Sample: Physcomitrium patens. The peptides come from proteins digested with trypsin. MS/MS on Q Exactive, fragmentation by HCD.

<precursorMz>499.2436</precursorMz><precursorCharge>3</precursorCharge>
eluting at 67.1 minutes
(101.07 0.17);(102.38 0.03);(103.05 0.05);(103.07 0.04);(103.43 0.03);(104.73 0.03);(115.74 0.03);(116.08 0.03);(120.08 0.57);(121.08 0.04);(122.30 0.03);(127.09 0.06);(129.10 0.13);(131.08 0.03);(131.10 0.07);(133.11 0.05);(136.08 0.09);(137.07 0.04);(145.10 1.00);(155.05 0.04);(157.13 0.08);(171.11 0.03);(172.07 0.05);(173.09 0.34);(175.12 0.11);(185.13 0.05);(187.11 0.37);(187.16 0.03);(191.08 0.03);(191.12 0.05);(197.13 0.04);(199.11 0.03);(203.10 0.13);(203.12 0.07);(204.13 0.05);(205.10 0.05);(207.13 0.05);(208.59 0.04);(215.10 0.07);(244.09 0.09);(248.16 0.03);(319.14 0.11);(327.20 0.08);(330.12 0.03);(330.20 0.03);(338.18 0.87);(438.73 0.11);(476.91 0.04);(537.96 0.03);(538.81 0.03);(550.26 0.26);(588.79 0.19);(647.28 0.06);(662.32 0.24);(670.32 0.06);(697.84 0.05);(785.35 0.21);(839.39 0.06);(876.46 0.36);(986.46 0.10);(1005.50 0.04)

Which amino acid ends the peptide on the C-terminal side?
Arginine, symbol R.

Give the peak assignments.
145.10 → a2
338.18 → y2
120.08 → Imm-F
876.46 → y7
173.09 → b2
550.26 → y4
662.32 → y11^2
588.79 → y10^2
319.14 → internal FGN
438.73 → y7^2
175.12 → y1
136.08 → Imm-Y
244.09 → internal NE
327.20 → internal PTK
172.07 → internal GN
205.10 → internal FG
697.84 → y12^2
1005.50 → y8
199.11 → internal PT
171.11 → internal PT-CO

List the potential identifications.
TAFGNEPTKPDYR
How sure: 99%
Competing matches: none found

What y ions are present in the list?
y1, y2, y4, y7, y8, y10, y11 and y12.